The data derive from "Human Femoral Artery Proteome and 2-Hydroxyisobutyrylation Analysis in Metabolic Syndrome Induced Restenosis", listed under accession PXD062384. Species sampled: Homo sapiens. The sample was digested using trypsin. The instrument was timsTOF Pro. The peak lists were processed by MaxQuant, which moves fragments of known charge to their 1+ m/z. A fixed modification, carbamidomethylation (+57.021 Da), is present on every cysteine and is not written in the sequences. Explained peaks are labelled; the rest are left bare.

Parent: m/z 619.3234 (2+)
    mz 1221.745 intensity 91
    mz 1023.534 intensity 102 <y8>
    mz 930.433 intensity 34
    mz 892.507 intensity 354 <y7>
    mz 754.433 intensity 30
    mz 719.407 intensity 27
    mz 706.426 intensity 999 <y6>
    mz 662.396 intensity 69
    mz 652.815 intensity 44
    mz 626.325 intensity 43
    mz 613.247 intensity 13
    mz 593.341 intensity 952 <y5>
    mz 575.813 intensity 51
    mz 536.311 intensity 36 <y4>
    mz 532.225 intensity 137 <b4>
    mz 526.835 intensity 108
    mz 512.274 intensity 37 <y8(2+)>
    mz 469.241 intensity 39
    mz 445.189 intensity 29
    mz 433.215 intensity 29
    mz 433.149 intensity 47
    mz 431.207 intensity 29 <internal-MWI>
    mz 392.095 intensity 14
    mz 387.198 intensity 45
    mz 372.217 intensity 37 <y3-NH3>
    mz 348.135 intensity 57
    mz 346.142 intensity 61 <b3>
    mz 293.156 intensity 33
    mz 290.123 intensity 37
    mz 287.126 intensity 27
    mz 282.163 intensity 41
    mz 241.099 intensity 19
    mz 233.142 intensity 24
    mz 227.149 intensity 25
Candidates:
1. DVMWIGFLTR (firm, 99%)
Bond coverage: 5 of 9; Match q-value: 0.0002; Protein: Acid ceramidase (ASAH1, Q13510); Species: Homo sapiens; Observed mass: 1236.632 Da; Stretches of unproven order: D1-V2, F7-R10